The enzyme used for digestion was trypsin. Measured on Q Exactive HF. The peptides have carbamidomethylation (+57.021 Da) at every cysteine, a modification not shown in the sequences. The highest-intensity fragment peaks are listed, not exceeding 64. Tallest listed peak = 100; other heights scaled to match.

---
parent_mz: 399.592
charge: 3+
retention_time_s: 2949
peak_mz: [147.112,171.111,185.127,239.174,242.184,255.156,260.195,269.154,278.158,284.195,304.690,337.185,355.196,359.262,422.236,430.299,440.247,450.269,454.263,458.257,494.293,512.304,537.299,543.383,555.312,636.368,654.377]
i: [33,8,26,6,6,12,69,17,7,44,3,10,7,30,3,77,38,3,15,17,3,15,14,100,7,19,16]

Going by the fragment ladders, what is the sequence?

The precursor sits at m/z 399.592 with charge 3+, so the neutral mass is 1195.754 Da.

y series, read from the C-terminus, beginning at water plus a proton (19.018):
y1 147.112: +128.094 = K
y2 260.195: +113.083 = L/I
y3 359.262: +99.067 = V
y4 430.299: +71.037 = A
y5 543.383: +113.084 = L/I
Between the last y ion and the whole peptide (MH+): 653.38 = a stretch that the mass alone does not identify

The b ions, taken from the N-terminus, build up from a proton (1.007):
b 458.257: +457.250 = a stretch that the mass alone does not identify
b 555.312: +97.055 = P
b 654.377: +99.065 = V

Combined: (457.250 Da)PVLAVLK. These steps give only the mass of each gap. L = Leu or Ile.

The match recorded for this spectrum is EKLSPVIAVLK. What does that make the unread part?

457.250: EKLS, 457.254 by calculation
Peptide mass: 1195.754 Da (calculated).

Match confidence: confident
Explained peaks:
y1+	147.112
internal-AV	171.111
internal-IA	185.127
y2-H2O+	242.184
y2+	260.195
b5-H2O++	269.154
b5++	278.158
internal-VIA	284.195
y3+	359.262
y4+	430.299
b4-H2O+	440.247
b4+	458.257
b5-H2O+	537.299
y5+	543.383
b5+	555.312
b6-H2O+	636.368
b6+	654.377